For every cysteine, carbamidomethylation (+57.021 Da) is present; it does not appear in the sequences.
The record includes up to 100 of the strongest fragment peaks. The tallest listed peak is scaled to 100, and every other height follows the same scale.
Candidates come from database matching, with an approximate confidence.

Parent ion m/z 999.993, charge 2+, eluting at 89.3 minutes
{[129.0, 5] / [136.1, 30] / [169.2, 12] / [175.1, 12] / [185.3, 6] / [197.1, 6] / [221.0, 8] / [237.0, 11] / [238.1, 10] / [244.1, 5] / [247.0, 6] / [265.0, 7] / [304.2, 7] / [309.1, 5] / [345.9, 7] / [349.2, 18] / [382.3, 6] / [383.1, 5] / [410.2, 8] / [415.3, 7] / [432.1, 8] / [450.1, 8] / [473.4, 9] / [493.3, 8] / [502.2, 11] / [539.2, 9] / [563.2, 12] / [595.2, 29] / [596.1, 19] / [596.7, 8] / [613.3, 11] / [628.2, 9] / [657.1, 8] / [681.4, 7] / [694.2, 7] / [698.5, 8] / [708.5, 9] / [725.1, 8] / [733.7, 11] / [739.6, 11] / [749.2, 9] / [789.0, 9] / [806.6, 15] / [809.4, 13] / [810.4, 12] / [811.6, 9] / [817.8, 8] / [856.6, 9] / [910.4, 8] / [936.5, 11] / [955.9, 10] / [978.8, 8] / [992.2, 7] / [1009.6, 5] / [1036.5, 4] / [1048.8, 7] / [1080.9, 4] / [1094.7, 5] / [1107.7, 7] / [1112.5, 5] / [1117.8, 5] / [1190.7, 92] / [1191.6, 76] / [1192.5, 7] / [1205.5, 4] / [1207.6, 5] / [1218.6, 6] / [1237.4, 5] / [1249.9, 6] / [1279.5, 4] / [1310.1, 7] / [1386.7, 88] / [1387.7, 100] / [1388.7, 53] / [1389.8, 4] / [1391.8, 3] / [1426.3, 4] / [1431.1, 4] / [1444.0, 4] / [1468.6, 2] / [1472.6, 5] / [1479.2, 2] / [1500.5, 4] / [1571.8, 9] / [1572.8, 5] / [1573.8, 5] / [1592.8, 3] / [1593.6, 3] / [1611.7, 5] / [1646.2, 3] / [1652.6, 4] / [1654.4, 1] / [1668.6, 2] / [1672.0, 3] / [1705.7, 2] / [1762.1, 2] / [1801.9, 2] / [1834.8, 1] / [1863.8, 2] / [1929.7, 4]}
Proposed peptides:
- YTYGQPVPGQVFVEVCR, 99%
Modified residues: only the fixed ones | Bond coverage: 7 of 16 | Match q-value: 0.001 | Residues the ladder does not order: Y1-T2, G4-Q5, P6-V7, P8-G9, Q10-V13, E14-C16
Explained peaks: y1 at 175.1 | a2 at 237.0 | b2-H2O at 247.0 | b2 at 265.0 | b3-H2O at 410.2 | y4 at 563.2 | b5-H2O at 595.2 | b5 at 613.3 | y6 or b7 at 809.4 | y8 at 1036.5 | y10 at 1190.7 | y10 M+1 at 1191.6 | y12 at 1386.7 | y14 at 1571.8 | y14 M+1 at 1572.8

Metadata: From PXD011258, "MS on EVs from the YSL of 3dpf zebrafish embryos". Organism(s): Danio rerio. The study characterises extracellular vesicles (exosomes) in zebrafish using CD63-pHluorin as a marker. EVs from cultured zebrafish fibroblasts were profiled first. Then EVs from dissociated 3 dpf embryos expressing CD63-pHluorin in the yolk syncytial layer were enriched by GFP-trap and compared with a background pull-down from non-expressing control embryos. Sample details: material: extracellular vesicles. Enzyme used for proteolysis: trypsin. These are HCD spectra acquired on LTQ Orbitrap. Fragments were measured at unit resolution, so match them within 0.5 m/z.